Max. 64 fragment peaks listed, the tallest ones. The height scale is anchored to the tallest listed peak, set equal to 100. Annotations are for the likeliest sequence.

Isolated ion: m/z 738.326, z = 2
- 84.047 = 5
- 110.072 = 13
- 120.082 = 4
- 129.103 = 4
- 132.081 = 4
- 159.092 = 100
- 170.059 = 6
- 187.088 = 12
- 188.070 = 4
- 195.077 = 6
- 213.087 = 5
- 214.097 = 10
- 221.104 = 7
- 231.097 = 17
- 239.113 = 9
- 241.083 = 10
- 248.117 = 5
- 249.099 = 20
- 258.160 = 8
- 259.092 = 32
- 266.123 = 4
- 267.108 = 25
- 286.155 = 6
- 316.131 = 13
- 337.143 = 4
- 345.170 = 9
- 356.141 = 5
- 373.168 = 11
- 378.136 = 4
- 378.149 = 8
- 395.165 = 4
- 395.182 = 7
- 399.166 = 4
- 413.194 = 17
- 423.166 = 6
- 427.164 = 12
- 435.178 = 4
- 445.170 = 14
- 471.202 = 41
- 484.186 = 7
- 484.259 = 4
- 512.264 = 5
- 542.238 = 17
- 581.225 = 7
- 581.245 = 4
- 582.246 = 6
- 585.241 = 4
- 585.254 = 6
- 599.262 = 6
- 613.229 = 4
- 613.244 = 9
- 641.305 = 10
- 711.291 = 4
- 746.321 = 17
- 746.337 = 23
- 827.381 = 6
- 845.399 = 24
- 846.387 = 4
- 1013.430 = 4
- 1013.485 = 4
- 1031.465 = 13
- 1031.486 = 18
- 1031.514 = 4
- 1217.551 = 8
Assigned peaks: 471.202 -> y3 | 599.262 -> y4 | 746.321 -> y5 | 845.399 -> y6 | 1031.465 -> y7 | 1217.551 -> y8 | 259.092 -> b2 | 445.170 -> b3 | 187.088 -> y1-H2O | 316.131 -> y2-H2O | 581.245 -> y4-H2O | 827.381 -> y6-H2O | 241.083 -> b2-H2O | 427.164 -> b3-H2O | 613.244 -> b4-H2O | 231.097 -> a2 | 239.113 -> internal HE-CO | 249.099 -> internal HE-H2O | 258.160 -> internal WV-CO | 266.123 -> internal QH | 267.108 -> internal HE | 286.155 -> internal WV | 345.170 -> internal WW-CO | 373.168 -> internal WW | 395.165 -> internal QHE | 413.194 -> internal FQH | 512.264 -> internal VFQH | 542.238 -> internal FQHE | 110.072 -> Imm-H | 120.082 -> Imm-F | 159.092 -> Imm-W
Peptide: EEWWVFQHEW 0.99
PTMs: none | Matched intensity: 70% | Backbone bonds with an ion: 6 of 9 | Source protein: Protein SFI1 homolog (SFI1, A8K8P3) | Species: Homo sapiens | Measured neutral mass: 1474.637 Da

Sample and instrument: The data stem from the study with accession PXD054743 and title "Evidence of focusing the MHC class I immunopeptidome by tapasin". Sample species: Homo sapiens. The study asks whether the peptide-editing chaperone tapasin focuses the MHC class I peptide repertoire toward high-affinity ligands. MHC class I peptides were eluted from 721.220 cells engineered to express tapasin and one of three closely related allomorphs: HLA-B*44:02 (tapasin dependent), HLA-B*44:05 (tapasin independent) or HLA-B*44:05 W147A (tapasin dependent). The peptides of each line were fractionated into pools and analysed by mass spectrometry. Recorded for this sample: strain: LCL 721.220; material: B-lymphoblast cell line; genotype: HLA-B*44:02 with tapasin; extract: MHC class I immunoaffinity purified peptides, acid eluted; fraction: 6. Protease digestion: not performed. Acquisition instrument: TripleTOF 5600.